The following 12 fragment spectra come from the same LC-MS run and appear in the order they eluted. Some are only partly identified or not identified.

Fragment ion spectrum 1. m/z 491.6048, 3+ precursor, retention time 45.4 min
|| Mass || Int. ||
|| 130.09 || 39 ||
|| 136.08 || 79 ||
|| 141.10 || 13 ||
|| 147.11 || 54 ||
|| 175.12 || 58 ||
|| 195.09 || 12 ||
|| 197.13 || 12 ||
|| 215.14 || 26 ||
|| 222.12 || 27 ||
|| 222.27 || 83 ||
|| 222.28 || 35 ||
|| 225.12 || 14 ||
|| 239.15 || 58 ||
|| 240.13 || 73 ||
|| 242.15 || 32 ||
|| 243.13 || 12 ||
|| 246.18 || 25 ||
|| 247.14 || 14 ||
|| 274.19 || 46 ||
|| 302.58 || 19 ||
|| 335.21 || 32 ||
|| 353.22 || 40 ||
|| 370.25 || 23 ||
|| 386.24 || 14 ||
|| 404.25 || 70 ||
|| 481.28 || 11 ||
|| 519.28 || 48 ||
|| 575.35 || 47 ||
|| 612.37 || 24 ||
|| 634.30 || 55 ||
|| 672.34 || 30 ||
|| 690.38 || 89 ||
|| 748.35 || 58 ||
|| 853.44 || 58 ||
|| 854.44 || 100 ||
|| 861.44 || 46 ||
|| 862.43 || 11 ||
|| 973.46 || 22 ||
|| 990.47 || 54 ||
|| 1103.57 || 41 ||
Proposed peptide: IQKIELNN[Deamidated]DGTVK
Confidence in the match: 98%
Close rivals: none in contention
Mass error: +2.9 ppm
Bonds covered: 10 of 12
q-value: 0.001
Organism: Cajanus cajan
Order not fixed by the main ion series: I1-Q2, G10-T11
Peak annotations: y1 147.11 | y2 246.18 | y4 404.25 | y5 519.28 | y6 634.30 | y7 748.35 | y8 861.44 | y9 990.47 | y10 1103.57 | b2 242.15 | b3 370.25 | b5 612.37 | y1-17 130.09 | y4-18 386.24 | y9-17 973.46 | b2-17 225.12 | b3-17 353.22 | int. IE-28 215.14 | int. IE 243.13

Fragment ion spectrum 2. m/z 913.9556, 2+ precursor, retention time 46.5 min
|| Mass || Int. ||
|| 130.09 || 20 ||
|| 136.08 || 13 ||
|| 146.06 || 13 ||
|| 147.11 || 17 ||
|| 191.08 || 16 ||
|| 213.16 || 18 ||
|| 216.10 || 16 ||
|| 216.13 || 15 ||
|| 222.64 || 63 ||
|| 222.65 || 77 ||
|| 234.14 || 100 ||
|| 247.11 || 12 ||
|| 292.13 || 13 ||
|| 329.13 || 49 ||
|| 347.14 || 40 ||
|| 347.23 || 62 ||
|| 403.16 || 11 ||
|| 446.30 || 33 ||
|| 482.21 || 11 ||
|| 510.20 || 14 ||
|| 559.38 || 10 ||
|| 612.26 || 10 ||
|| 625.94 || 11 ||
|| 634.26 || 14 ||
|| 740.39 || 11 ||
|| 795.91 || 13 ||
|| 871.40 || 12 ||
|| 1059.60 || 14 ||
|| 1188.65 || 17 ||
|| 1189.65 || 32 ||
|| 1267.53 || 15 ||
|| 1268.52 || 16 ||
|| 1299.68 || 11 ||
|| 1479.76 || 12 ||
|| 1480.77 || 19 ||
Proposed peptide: MSQYQEDQKEIVLSK with an M+1 precursor
Confidence in the match: 99%
Close rivals: none in contention
Bonds covered: 9 of 14
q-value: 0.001
Organism: Cajanus cajan
Order not fixed by the main ion series: M1-Q3, D7-E10
Peak annotations: y1 147.11 | y2 234.14 | y3 347.23 | y4 446.30 | y5 559.38 | y9 1059.60 | y10 1188.65 | y12 1479.76 | y12(2+) 740.39 | b3 347.14 | b4 510.20 | b10 1267.53 | b10(2+) 634.26 | y1-17 130.09 | y2-18 216.13 | y11-17 1299.68 | y13-17(2+) 795.91 | b3-18 329.13 | a2 191.08 | a4 482.21 | int. IV 213.16 | int. SQ 216.10 | int. QY 292.13 | Y immonium 136.08 | y10+i 1189.65 | y12+i 1480.77

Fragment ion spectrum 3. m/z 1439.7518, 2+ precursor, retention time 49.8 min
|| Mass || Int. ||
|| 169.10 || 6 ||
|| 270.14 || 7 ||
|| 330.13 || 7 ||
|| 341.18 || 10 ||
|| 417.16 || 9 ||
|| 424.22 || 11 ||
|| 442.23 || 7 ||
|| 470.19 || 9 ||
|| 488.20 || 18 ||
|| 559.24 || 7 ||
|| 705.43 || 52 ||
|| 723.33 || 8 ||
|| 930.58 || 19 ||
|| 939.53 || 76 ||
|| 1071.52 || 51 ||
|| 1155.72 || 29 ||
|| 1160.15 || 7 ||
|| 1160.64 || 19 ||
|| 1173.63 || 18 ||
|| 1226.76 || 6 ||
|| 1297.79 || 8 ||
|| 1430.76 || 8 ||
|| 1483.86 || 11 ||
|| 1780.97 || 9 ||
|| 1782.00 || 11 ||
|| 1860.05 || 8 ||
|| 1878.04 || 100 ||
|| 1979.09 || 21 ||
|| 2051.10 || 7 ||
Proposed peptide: ASEEAAPATATPPAEGEAAPKPKPPPIGPK with an M+1 precursor
Confidence in the match: 90%
Close rivals: none in contention
Bonds covered: 12 of 29
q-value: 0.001
Organism: Cajanus cajan
Order not fixed by the main ion series: A1-E4, P7-A10, P13-E15, G16-E17, P20-K21, P22-K23, P24-K30
Peak annotations: y7 705.43 | y9 930.58 | y11 1155.72 | y12 1226.76 | y13 1297.79 | y15 1483.86 | y18 1780.97 | y19 1878.04 | y19(2+) 939.53 | y20 1979.09 | y24(2+) 1160.15 | b4 417.16 | b5 488.20 | b6 559.24 | y19-18 1860.05 | b5-18 470.19 | precursor-17(2+) 1430.76 | int. AP 169.10 | int. PAT 270.14 | int. EEA 330.13 | int. APAT 341.18 | int. PATAT 442.23 | y24(2+)+i 1160.64

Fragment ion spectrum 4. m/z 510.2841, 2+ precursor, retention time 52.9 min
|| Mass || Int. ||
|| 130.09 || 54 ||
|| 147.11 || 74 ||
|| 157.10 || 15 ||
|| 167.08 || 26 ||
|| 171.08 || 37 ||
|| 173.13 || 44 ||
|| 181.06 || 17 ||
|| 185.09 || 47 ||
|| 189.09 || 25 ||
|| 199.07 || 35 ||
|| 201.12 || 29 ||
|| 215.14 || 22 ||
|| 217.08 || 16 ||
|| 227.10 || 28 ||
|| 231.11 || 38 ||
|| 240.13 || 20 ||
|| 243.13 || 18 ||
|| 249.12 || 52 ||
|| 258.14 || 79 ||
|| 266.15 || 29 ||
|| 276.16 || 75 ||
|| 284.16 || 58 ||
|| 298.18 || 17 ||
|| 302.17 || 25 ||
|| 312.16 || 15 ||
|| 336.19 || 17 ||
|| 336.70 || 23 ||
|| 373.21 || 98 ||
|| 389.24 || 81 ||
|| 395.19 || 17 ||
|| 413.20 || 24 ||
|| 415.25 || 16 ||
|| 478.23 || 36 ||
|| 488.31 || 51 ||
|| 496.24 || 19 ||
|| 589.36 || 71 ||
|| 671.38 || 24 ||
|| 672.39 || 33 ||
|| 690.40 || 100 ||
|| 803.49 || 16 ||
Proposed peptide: ESLTTVIEK
Confidence in the match: 99%
Close rivals: none in contention
Mass error: -1.0 ppm
Bonds covered: 7 of 8
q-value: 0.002
Organism: Cajanus cajan
Termini: one end was not made by the enzyme
Order not fixed by the main ion series: E1-S2
Peak annotations: y1 147.11 | y2 276.16 | y3 389.24 | y4 488.31 | y5 589.36 | y6 690.40 | y7 803.49 | b2 217.08 | y1-17 130.09 | y2-18 258.14 | b2-18 199.07 | b3-18 312.16 | b4-18 413.20 | a2 189.09 | a3 302.17 | int. SL-28 173.13 | int. SL 201.12 | int. LT 215.14 | int. IE 243.13 | int. LTTV 415.25

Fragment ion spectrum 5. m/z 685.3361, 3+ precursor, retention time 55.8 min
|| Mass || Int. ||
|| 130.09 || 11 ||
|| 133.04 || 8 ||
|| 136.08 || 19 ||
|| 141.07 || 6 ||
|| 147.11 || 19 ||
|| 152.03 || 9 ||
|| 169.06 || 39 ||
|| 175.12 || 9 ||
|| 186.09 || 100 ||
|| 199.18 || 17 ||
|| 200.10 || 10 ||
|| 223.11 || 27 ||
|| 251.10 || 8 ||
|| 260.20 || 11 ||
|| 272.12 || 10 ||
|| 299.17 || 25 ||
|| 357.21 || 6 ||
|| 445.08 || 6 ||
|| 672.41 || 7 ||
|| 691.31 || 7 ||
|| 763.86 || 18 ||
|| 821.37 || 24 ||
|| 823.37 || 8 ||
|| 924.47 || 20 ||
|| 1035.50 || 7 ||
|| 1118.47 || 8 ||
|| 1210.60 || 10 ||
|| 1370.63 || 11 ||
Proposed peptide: GQILN[Deamidated]GVC[Carbamidomethyl]SAQYKDEELK with an M+1 precursor
Confidence in the match: 90%
Close rivals: none in contention
Bonds covered: 9 of 17
Organism: Cajanus cajan
Order not fixed by the main ion series: G1-Q2, G6-V7, S9-Q11, Y12-E16
Peak annotations: y1 147.11 | y2 260.20 | y7 924.47 | y10 1210.60 | y11 1370.63 | y13(2+) 763.86 | y14(2+) 821.37 | b2 186.09 | b3 299.17 | y1-17 130.09 | y8-17 1035.50 | b2-17 169.06 | int. AQ 200.10 | int. N[Deamidated]GV 272.12 | C(cam) immonium 133.04 | Y immonium 136.08

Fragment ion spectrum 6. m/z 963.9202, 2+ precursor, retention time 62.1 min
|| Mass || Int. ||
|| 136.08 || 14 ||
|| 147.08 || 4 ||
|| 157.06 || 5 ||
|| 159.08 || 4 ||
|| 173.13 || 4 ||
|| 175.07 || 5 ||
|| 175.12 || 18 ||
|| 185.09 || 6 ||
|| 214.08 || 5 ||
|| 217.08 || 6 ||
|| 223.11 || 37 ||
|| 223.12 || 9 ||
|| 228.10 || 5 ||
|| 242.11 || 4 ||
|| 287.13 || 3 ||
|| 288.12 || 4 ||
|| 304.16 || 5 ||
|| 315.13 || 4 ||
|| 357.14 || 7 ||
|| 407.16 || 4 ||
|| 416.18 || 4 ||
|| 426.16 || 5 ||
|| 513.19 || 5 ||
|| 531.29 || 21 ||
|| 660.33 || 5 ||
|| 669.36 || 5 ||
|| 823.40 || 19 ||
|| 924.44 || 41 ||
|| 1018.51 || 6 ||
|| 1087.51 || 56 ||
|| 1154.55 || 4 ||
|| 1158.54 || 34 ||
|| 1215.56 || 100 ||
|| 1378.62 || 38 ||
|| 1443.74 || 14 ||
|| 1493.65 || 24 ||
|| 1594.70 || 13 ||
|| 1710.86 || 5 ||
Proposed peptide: SSGTTDYGAYTYENLER
Confidence in the match: 99%
Close rivals: none in contention
Mass error: -1.1 ppm
Bonds covered: 13 of 16
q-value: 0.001
Organism: Cajanus cajan
Termini: one end was not made by the enzyme
Order not fixed by the main ion series: G3-T4, N14-L15
Peak annotations: y1 175.12 | y2 304.16 | y4 531.29 | y5 660.33 | y6 823.40 | y7 924.44 | y8 1087.51 | y9 1158.54 | y10 1215.56 | y11 1378.62 | y12 1493.65 | y13 1594.70 | b2 175.07 | y2-17 287.13 | b2-18 157.06 | b3-18 214.08 | b4-18 315.13 | b5-18 416.18 | a2 147.08 | int. GT 159.08 | int. TD 217.08 | int. YEN 407.16 | Y immonium 136.08

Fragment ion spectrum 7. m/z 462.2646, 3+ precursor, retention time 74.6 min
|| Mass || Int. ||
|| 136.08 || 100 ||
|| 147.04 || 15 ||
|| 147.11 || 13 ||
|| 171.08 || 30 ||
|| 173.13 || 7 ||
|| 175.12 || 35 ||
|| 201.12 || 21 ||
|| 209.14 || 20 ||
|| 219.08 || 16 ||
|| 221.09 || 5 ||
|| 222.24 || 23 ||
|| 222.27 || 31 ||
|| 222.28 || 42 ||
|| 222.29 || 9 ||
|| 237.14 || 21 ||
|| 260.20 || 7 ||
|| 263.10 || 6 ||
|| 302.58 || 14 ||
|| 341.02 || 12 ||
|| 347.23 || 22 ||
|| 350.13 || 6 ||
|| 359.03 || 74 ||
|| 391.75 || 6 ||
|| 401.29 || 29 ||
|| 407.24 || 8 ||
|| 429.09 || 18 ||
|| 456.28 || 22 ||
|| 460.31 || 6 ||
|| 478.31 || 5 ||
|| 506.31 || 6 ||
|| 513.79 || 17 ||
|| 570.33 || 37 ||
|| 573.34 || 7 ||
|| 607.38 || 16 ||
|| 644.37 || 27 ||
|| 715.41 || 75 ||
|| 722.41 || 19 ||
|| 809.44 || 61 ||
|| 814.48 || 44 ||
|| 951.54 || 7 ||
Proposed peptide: YGLVHVAAGDLLR with an M+1 precursor
Confidence in the match: 99%
Close rivals: none in contention
Bonds covered: 8 of 12
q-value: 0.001
Organism: Cajanus cajan
Order not fixed by the main ion series: Y1-G2, L3-V4, G9-D10
Peak annotations: y1 175.12 | y3 401.29 | y5 573.34 | y6 644.37 | y7 715.41 | y8 814.48 | y9 951.54 | b2 221.09 | int. GLVH 407.24 | Y immonium 136.08

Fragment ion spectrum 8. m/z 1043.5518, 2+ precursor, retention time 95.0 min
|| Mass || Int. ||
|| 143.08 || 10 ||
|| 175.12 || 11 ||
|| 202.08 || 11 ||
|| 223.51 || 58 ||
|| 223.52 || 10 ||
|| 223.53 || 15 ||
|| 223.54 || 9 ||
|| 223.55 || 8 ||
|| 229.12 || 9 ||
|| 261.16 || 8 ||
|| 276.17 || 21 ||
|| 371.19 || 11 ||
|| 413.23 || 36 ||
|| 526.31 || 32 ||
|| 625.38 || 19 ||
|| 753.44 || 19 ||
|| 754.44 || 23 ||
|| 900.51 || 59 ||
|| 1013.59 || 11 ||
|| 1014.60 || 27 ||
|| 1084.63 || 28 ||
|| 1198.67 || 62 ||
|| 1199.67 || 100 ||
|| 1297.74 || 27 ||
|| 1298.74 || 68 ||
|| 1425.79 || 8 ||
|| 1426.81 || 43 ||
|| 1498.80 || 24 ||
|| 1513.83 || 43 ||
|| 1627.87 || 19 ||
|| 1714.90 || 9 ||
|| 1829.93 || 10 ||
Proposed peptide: AALDSNSQVNAIFQVLHTR with an M+2 precursor
Confidence in the match: 98%
Close rivals: none in contention
Bonds covered: 14 of 18
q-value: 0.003
Organism: Cajanus cajan
Order not fixed by the main ion series: L3-D4, S5-S7
Peak annotations: y1 175.12 | y2 276.17 | y3 413.23 | y4 526.31 | y5 625.38 | y6 753.44 | y7 900.51 | y8 1013.59 | y9 1084.63 | y10 1198.67 | y11 1297.74 | y12 1425.79 | b2 143.08 | b4 371.19 | int. SN 202.08 | int. LD 229.12 | int. IF 261.16 | y6+i 754.44 | y8+i 1014.60 | y10+i 1199.67 | y11+i 1298.74

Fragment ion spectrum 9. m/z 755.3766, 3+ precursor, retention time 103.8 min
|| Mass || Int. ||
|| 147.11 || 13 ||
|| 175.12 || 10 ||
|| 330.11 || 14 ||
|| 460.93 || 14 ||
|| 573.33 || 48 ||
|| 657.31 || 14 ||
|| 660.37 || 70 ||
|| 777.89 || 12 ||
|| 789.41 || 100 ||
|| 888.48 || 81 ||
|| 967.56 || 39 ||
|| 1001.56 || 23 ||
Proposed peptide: EAEDLVSSSLAC[Carbamidomethyl]LVESPSLTR with an M+1 precursor
Confidence in the match: 90%
Close rivals: none in contention
Bonds covered: 7 of 20
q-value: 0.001
Organism: Cajanus cajan
Order not fixed by the main ion series: E1-V6, S7-C12, P17-T20
Peak annotations: y1 175.12 | y5 573.33 | y6 660.37 | y7 789.41 | y8 888.48 | y9 1001.56 | b6 657.31

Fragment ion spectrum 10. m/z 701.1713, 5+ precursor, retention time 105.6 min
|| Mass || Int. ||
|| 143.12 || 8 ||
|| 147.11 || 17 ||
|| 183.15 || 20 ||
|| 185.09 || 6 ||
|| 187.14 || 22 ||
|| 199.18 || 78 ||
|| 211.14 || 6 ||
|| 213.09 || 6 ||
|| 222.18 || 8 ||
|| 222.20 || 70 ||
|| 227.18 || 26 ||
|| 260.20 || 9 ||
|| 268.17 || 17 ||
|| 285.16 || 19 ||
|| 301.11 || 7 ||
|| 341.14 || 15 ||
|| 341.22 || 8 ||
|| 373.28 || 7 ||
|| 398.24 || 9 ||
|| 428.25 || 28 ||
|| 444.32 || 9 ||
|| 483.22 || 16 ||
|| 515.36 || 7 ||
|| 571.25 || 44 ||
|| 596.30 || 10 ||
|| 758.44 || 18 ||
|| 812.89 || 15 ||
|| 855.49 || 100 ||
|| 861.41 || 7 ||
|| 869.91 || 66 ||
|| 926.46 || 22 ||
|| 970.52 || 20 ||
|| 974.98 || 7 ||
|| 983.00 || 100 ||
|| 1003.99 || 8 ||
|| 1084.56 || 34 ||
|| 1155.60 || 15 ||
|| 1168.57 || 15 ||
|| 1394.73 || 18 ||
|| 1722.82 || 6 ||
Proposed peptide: IINGLNFEDKLHPGGPFDPLGLANDPDQAALLK with an M+2 precursor
Confidence in the match: 90%
Close rivals: none in contention
Bonds covered: 15 of 32
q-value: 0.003
Organism: Cajanus cajan
Order not fixed by the main ion series: L5-H12, P13-D18, P19-L22, D27-Q28
Peak annotations: y1 147.11 | y2 260.20 | y3 373.28 | y3(2+) 187.14 | y4 444.32 | y5 515.36 | y7 758.44 | y8 855.49 | y8(2+) 428.25 | y9 970.52 | y10 1084.56 | y11 1155.60 | b2 227.18 | b3 341.22 | b4 398.24 | b12 1394.73 | b18(2+) 983.00 | a2 199.18 | int. PL-28 183.15 | int. DP-28 185.09 | int. PL 211.14 | int. DP 213.09 | int. PLG 268.17 | int. ING 285.16 | int. AND 301.11 | int. PDQ 341.14 | int. PDQAA 483.22 | int. PGGPFD 571.25 | int. PDQAAL 596.30

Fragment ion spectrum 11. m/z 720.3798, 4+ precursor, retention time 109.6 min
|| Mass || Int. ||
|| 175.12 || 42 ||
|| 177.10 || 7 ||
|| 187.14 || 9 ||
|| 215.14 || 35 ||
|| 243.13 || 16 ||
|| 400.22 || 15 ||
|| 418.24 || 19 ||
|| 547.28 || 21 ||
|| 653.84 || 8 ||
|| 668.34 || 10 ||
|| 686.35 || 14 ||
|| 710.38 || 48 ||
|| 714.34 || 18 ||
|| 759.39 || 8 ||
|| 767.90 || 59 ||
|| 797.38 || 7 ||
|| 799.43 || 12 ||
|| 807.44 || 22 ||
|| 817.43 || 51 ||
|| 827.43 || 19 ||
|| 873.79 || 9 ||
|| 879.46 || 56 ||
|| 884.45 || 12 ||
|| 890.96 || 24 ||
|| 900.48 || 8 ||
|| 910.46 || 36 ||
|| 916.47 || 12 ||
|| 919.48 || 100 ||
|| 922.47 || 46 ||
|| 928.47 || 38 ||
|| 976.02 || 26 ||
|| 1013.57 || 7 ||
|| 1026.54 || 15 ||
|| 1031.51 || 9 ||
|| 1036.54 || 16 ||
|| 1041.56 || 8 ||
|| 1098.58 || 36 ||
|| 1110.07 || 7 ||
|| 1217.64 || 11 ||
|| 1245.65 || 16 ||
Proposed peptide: no peptide assigned

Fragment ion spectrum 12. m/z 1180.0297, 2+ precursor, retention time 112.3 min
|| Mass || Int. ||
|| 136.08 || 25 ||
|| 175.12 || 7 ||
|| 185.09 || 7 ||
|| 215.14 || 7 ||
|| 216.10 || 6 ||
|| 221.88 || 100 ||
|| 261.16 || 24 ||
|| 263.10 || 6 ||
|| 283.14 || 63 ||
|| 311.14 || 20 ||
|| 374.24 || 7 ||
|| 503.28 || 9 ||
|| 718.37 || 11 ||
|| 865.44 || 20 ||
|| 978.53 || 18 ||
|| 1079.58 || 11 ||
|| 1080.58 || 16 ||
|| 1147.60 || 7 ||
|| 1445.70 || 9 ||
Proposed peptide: FYTTDFDEMETLFNTEINK with an M+1 precursor
Confidence in the match: 90%
Close rivals: none in contention
Bonds covered: 8 of 18
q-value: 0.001
Organism: Cajanus cajan
Order not fixed by the main ion series: F1-Y2, T3-E10, N14-T15, N18-K19
Peak annotations: y2 261.16 | y3 374.24 | y4 503.28 | y6 718.37 | y7 865.44 | y8 978.53 | y9 1079.58 | b2 311.14 | a2 283.14 | int. TL 215.14 | int. NT 216.10 | int. DF 263.10 | Y immonium 136.08 | y9+i 1080.58

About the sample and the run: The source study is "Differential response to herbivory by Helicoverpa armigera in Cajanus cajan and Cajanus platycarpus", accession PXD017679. Source species: Cajanus cajan. Sample conditions: material: leaf. Cleaved with trypsin. The mass spectrometer used for acquisition was Q Exactive HF.